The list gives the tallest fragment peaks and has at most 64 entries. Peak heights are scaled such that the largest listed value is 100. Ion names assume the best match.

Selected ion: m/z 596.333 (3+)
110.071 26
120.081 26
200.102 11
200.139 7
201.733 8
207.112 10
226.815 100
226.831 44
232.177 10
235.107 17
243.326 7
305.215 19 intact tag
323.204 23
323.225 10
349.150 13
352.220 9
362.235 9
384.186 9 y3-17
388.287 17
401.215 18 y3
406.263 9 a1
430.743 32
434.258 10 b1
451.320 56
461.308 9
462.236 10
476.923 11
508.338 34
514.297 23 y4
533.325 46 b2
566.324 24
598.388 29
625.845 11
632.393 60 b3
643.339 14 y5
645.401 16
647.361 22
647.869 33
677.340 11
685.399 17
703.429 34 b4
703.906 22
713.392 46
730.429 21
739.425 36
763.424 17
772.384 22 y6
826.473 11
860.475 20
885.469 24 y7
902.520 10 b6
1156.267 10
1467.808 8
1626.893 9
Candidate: (tmtpro)-EVVAQAIEELPER [0.99]
Chemical formula: C72[13C]7H132N18[15N]2O26
Monoisotopic mass: 1785.9797 Da
Share of listed intensity explained: 26%
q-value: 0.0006
Protein: RNA polymerase sigma factor (fliA, Q6MI54)
Residues: 193-205
Organism: Bdellovibrio bacteriovorus
Residues the ladder does not order: Q5-A6, P11-R13

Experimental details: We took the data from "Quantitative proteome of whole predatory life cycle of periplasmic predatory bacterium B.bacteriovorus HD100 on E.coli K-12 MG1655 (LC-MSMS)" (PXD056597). Biological source: Bdellovibrio bacteriovorus HD100. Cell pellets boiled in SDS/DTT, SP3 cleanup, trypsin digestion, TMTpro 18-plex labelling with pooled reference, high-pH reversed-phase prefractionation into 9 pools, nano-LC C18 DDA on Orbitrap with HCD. Sample details: strain: HD100 and K-12 MG1655; material: cell pellet; genotype: wild type; medium: Ca/HEPES buffer. The proteins had been digested by trypsin. What were the spectra measured on? Orbitrap Fusion Lumos.